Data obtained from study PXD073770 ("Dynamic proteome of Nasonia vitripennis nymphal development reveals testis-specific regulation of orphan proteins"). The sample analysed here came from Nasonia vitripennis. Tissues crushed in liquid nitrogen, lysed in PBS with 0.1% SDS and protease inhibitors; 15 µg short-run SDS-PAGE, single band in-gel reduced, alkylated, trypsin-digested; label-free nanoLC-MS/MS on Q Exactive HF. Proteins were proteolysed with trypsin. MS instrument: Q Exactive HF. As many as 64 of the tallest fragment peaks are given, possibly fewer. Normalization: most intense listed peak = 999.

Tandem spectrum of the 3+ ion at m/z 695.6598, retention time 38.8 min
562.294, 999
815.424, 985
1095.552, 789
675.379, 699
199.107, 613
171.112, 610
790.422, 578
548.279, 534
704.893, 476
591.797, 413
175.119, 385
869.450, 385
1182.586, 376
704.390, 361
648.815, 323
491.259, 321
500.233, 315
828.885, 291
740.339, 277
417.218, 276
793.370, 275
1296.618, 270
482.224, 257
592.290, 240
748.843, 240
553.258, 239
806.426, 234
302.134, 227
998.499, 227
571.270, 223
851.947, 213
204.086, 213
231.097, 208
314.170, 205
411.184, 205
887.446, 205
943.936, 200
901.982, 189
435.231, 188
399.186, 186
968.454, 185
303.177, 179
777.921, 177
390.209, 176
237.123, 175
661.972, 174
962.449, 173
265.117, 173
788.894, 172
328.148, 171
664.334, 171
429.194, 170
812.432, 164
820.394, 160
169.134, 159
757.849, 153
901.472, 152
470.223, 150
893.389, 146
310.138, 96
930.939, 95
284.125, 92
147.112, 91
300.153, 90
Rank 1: TPTEAAW[+31.9898]NSPEGHIATSQR
Probability correct: 0.90
Elemental formula: C87H133N27O33; Mass error: +0.8 ppm; Share of listed intensity explained: 65%; Backbone bonds with an ion: 18 of 18; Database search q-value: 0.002; Protein match: Cystathionine beta-synthase (100115316, A0A7M7GAW2); Observed mass: 2083.958 Da; Residues whose order the peaks leave open: none
Peak assignments: 175.12 is y_1 | 303.18 is y_2 | 390.21 is y_3 | 491.26 is y_4 | 562.29 is y_5 | 675.38 is y_6 | 812.43 is y_7 | 869.45 is y_8 | 435.23 is y_8^2+ | 998.50 is y_9 | 1095.55 is y_10 | 548.28 is y_10^2+ | 1182.59 is y_11 | 591.80 is y_11^2+ | 1296.62 is y_12 | 648.82 is y_12^2+ | 757.85 is y_13^2+ | 793.37 is y_14^2+ | 828.89 is y_15^2+ | 943.94 is y_17^2+ | 661.97 is y_18^3+ | 199.11 is b_2 | 300.15 is b_3 | 429.19 is b_4 | 500.23 is b_5 | 571.27 is b_6 | 237.12 is y_4-H2O^2+ | 748.84 is y_13-H2O^2+ | 411.18 is b_4-H2O | 482.22 is b_5-H2O | 553.26 is b_6-H2O | 171.11 is a_2 | 231.10 is int. TE | 284.13 is int. PEG | 302.13 is int. TEA | 310.14 is int. PTE-H2O | 328.15 is int. PTE | 399.19 is int. PTEA | 470.22 is int. PTEAA